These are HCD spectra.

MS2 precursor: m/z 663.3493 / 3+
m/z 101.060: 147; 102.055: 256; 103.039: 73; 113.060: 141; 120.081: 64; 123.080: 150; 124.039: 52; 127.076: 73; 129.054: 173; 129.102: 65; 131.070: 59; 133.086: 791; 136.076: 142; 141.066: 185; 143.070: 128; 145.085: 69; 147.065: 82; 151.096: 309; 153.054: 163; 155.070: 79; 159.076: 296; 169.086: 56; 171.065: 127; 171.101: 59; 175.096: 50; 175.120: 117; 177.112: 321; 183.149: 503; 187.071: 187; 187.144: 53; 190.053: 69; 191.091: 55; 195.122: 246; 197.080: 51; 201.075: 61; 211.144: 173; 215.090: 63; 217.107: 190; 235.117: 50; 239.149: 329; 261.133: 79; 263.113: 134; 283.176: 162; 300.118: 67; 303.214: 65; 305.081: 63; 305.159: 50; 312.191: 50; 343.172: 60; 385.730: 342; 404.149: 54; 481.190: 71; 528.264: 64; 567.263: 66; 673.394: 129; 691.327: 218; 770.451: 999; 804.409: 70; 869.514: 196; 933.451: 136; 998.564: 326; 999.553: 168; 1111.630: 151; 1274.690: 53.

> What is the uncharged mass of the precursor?
The m/z less the proton mass (1.00728), all multiplied by 3, is 1987.026 Da.

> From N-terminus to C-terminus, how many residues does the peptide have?
Peptide length = 17 residues.

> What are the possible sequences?
GEPITSEYIEVPLQEKR - 0.99

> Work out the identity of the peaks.
imm. E (102.055), imm. Y (136.076), a2 (159.076), y1 (175.120), b2 (187.071), y2 (303.214), internal-PIT (312.191), y6(2+) (385.730), internal-TSEY (481.190), internal-PITSE (528.264), y5 (673.394), internal-PITSEY (691.327), y6 (770.451), y7 (869.514), y8 (998.564), y9 (1111.630), y10 (1274.690)

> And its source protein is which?
EF-hand calcium-binding domain-containing protein 5 (EFCAB5, A4FU69), residues 685 to 701.